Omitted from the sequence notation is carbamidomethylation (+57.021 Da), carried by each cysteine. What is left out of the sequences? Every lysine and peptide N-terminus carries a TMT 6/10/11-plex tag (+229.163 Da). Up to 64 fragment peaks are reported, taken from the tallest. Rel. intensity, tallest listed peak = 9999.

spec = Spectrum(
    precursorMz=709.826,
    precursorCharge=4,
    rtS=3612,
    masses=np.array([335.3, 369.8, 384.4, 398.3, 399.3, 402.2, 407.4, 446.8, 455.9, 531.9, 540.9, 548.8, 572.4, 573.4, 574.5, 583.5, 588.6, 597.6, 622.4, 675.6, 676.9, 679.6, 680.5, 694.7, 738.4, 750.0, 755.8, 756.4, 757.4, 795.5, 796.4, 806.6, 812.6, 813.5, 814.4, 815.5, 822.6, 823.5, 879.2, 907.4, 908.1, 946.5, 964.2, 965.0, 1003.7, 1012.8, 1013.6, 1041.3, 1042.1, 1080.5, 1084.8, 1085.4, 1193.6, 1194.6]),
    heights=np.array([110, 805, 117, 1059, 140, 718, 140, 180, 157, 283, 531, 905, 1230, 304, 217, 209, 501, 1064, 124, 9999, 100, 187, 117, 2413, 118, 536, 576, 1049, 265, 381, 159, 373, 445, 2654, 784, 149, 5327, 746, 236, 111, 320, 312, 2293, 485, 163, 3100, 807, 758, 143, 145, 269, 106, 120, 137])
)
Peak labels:
822.6: y16^2
548.8: y16^3
879.2: y17^2 +I
964.2: y19^2 +P(ox)G
1012.8: y20^2 +P
675.6: y20^3
1041.3: y21^2 +G
694.7: y21^3
1084.8: y22^2 +S
755.8: y23^3 +P
812.6: y25^3 +P(ox)G
402.2: b2 +GD
572.4: b4 +P(ox)G
756.4: b6 +PS
813.5: b7 +G
597.6: b11^2
795.5: b7-H2O
573.4: b4 isotope
757.4: b6 isotope
796.4: b7-H2O isotope
814.4: b7 isotope
Interpretation: GDP(ox)GPSGPP(ox)GIP(ox)GDDGERGDDGEVGPR
Reliability: unlikely
Other contenders: none close
Observed mass: 2835.275 Da

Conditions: Sample organism: Mus musculus. The digest was prepared with trypsin. Mass spectrometer: Orbitrap Fusion Lumos. Fragmentation method: CID. Low-resolution MS/MS; allow 0.5 m/z on fragment masses.